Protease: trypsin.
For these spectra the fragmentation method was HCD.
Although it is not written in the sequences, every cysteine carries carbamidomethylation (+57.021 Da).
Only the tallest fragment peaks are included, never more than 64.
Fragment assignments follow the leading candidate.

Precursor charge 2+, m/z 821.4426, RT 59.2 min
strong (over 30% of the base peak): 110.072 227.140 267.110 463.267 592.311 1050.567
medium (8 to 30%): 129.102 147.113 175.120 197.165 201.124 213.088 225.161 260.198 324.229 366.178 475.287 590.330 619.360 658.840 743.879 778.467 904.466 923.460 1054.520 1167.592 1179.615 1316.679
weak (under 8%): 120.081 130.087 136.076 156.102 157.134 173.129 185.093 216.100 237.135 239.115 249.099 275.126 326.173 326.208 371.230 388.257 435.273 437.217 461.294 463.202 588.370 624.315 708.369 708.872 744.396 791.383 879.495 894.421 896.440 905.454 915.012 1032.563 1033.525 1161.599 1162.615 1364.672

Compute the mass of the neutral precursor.
1640.871 Da, obtained as 2 × (m/z − 1.00728).

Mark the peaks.
y1+ +K 147.113, y2+ +L 260.198, y3+ +Q 388.257, y4+ +S 475.287, y5+ +I 588.370, y9+ 1050.567, y10+ +E 1179.615, y11+ +H 1316.679, y11++ 658.840, y12++ +V 708.369, b1+ +(ac)-I 156.102, b2+ +A 227.140, b3+ +V 326.208, b4+ +H 463.267, b5+ +E 592.311, b8+ +PSF 923.460, b9+ +M 1054.520, b10+ +I 1167.592, y1-H2O+ 129.102, y1-NH3+ 130.087, y3-NH3+ 371.230, y9-H2O+ 1032.563, y10-H2O+ 1161.599, b8-H2O+ 905.454, b12-H2O+ 1364.672, a4+ 435.273, internal IS-CO 173.129, internal PS 185.093, internal IS 201.124, internal SQ 216.100, internal VH 237.135, internal HE-CO 239.115, internal HE-H2O 249.099, internal HE 267.110, internal VHE 366.178, internal AVHE 437.217, internal PSFM 463.202, immonium H 110.072, immonium F 120.081

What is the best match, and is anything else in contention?
(ac)-IAVHEPSFMISQLK - almost certain

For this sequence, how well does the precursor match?
The m/z calculates to 821.4371, so the error is +6.7 ppm.

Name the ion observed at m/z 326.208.
The signal at m/z 326.208 corresponds to b3+, namely the first 3 residues (IAV), charge 1+.

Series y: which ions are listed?
y1, y2, y3, y4, y5, y9, y10, y11 and y12.